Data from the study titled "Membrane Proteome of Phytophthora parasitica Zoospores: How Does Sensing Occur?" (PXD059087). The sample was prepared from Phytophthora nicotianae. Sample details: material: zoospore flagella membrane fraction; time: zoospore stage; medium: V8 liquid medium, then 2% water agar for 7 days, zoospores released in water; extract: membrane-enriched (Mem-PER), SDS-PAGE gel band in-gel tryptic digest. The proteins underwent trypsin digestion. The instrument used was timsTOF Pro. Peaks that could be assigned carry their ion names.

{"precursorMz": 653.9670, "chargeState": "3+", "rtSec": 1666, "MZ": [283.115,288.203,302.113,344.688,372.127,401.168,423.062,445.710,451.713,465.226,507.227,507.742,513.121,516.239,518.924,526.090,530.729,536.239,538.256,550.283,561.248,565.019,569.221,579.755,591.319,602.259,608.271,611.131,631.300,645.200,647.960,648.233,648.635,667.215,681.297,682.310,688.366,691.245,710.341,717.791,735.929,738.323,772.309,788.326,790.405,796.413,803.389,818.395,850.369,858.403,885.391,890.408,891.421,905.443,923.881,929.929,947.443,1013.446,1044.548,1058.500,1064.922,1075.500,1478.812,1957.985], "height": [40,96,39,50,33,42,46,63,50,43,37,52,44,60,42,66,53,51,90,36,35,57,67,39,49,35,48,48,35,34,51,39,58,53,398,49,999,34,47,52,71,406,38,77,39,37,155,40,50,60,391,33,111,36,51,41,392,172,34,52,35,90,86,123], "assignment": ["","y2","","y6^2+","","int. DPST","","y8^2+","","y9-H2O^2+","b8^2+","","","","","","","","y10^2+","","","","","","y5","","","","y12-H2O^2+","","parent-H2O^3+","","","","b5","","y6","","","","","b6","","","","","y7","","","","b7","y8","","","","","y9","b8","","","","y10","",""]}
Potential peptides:
1) HWEDIGFQGSDPSTDLR (confidence 99%)
Formula: C85H122N24O30; Monoisotopic mass: 1958.8759 Da; Intensity explained: 61%; Bonds covered: 9 of 16